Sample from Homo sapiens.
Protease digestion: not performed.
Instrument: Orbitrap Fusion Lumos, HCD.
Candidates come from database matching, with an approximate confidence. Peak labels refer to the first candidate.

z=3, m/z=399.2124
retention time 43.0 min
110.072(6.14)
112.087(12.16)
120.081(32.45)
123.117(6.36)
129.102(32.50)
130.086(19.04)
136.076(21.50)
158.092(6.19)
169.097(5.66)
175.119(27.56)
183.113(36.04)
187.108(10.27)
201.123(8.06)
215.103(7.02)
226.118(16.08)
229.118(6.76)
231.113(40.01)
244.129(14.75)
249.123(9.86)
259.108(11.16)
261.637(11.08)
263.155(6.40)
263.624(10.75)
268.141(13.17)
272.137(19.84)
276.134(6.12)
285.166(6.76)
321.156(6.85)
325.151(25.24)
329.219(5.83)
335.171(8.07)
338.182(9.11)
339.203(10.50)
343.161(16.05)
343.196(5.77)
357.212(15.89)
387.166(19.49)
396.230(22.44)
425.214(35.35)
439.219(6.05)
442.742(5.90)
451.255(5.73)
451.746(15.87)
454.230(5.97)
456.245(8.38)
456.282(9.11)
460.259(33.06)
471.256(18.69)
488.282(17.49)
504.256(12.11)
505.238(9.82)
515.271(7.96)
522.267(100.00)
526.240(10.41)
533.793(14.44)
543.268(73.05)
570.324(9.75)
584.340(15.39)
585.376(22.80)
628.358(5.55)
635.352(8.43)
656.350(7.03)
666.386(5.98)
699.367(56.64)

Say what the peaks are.
175.12 = y1 +R, 338.18 = y2 +Y, 425.21 = y3 +S, 522.27 = y4 +P, 261.64 = y4^2+, 635.35 = y5 +L, 396.23 = y6^2+ +R, 460.26 = y7^2+ +Q, 533.79 = y8^2+ +F, 158.09 = y1-17, 321.16 = y2-17, 504.26 = y4-18, 505.24 = y4-17, 451.26 = y7-18^2+, 451.75 = y7-17^2+, 259.11 = b2-18, 387.17 = b3-18, 543.27 = b4-18, 272.14 = b4-18^2+, 656.35 = b5-18, 249.12 = a2, 276.13 = internal-FQ, 285.17 = internal-QR, 112.09 = R-17 immonium, 120.08 = F immonium, 136.08 = Y immonium

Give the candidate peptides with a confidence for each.
EFQRLPSYR
Probability: 99%

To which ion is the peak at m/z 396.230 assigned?
What appears at m/z 396.230 is y6^2+, namely the last 6 residues (RLPSYR), charge 2+.

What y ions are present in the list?
y1, y2, y3, y4, y5, y6, y7 and y8.

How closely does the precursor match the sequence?
The mass error is +0.7 ppm, as the calculated m/z is 399.2121.

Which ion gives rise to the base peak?
Ion y4 is the peak at m/z 522.267: the last 4 residues (PSYR), charge 1+.